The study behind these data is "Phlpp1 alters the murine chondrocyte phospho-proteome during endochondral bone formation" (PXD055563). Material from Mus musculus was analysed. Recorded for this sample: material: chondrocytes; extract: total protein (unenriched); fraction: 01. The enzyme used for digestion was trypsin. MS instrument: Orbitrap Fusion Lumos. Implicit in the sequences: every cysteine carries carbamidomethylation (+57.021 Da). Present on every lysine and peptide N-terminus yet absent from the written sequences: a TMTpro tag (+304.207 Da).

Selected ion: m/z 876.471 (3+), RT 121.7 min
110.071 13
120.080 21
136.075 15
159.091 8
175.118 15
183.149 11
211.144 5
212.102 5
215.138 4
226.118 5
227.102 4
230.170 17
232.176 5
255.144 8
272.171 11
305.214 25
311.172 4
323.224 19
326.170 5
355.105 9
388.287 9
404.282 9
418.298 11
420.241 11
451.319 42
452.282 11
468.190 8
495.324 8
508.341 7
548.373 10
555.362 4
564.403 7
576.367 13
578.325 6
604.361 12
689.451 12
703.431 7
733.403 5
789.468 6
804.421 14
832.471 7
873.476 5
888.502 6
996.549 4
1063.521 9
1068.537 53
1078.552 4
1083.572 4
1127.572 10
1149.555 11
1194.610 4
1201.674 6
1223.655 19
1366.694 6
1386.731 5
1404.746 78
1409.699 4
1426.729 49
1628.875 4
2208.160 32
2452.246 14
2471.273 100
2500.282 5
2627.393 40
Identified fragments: 175.12 [y1], 272.17 [y2], 873.48 [y9], 1194.61 [y12], 1404.75 [y14], 2208.16 [y22], 420.24 [b1], 604.36 [b3], 703.43 [b4], 888.50 [b6], 1223.66 [b9], 255.14 [y2-NH3], 1386.73 [y14-H2O], 576.37 [a3], 2627.39 [precursor], 136.08 [immonium Y], 305.21 [tag ion]
Hits:
  DALVNAVVDPLSAYSSAVASVPR with a sodium ion in place of a proton (+21.982 Da) (unlocalised), probability 40%